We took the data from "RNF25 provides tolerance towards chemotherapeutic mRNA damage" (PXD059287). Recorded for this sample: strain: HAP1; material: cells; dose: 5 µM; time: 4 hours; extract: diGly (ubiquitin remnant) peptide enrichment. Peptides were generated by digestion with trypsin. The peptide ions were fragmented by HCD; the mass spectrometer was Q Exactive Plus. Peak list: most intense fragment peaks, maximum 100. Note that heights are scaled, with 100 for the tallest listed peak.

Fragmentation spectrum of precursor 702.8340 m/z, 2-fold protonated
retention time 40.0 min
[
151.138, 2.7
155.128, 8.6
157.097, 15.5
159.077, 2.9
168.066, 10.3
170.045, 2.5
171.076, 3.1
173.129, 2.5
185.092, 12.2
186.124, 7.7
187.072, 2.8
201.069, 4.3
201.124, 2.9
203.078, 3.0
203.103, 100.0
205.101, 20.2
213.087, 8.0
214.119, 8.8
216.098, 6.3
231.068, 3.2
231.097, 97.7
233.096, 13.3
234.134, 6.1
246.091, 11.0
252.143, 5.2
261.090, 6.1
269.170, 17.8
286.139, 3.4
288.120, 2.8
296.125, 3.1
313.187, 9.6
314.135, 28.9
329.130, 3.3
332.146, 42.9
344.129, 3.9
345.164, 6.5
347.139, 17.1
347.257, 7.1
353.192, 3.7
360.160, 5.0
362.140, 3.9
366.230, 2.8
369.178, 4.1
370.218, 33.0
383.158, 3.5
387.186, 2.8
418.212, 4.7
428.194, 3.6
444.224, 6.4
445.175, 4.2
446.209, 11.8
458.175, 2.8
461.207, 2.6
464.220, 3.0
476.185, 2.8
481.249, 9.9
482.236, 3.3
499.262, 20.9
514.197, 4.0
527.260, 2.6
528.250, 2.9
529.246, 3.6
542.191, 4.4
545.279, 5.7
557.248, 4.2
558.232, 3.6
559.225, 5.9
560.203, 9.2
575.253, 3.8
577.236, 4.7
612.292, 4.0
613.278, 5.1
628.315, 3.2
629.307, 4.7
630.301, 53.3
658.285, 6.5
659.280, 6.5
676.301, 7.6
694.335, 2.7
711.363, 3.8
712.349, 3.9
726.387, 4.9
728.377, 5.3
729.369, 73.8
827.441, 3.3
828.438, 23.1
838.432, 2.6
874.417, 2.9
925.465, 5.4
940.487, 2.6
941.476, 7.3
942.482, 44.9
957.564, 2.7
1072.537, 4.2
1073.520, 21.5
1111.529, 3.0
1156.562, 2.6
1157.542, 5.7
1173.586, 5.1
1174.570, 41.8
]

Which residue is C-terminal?
That is lysine (K).

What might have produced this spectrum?
1. TETMNVVMETNK[Label:13C(6)15N(2)] (99%)

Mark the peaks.
203.103 is a2 | 231.097 is b2 | 729.369 is y6 | 630.301 is y5 | 942.482 is y8 | 332.146 is b3 | 1174.570 is y10 | 370.218 is y3 | 314.135 is b3-H2O | 828.438 is y7 | 1073.520 is y9 | 499.262 is y4 | 205.101 is TM-CO internal | 269.170 is y2 | 347.139 is TMN internal | 233.096 is TM internal | 446.209 is TMNV internal | 246.091 is MN internal | 481.249 is y4-H2O | 313.187 is NVV internal | 560.203 is b5-NH3 | 214.119 is NV internal | 155.128 is y1 | 213.087 is b2-H2O | 186.124 is NV-CO internal | 676.301 is b6 | 658.285 is b6-H2O | 216.098 is TN internal | 261.090 is ME internal | 1157.542 is y10-NH3 | 252.143 is y2-NH3 | 613.278 is y5-NH3 | 360.160 is VME internal | 445.175 is b4-H2O | 612.292 is y5-H2O | 344.129 is ETM-H2O internal | 712.349 is y6-NH3 | 362.140 is ETM internal | 711.363 is y6-H2O | 353.192 is y3-NH3 | 482.236 is y4-NH3 | 329.130 is TMN-H2O internal | 476.185 is ETMN internal | 461.207 is VMET internal | 1156.562 is y10-H2O

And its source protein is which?
Nucleoprotein TPR (TPR, P12270), residues 1266 to 1277.